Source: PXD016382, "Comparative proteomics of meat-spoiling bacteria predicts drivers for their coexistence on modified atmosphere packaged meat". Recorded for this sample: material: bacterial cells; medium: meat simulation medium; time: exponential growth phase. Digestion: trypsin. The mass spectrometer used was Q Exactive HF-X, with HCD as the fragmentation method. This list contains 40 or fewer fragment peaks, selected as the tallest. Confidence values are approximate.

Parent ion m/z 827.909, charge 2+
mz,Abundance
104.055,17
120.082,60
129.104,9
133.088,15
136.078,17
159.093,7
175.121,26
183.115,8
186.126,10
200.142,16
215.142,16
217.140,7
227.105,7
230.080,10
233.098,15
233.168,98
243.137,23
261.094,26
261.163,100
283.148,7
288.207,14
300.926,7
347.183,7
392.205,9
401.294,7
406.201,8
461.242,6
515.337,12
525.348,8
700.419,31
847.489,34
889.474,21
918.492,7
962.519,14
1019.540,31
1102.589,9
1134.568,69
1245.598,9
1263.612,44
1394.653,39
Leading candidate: FLMEN[Deamidated]GDFGQNLIR, probability 99%
Share of listed intensity explained: 74%; Cleavages seen: 11 of 13; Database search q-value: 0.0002; Precursor neutral mass: 1653.803 Da
Fragment assignments: y1 (175.12); y2 (288.21); y3 (401.29); y4 (515.34); y6 (700.42); y7 (847.49); y8 (962.52); y9 (1019.54); y10 (1134.57); y11 (1263.61); y12 (1394.65); b2 (261.16); b3 (392.21); y11-H2O (1245.60); a2 (233.17); internal ME-CO (233.10); internal ME (261.09); immonium M (104.06); immonium F (120.08)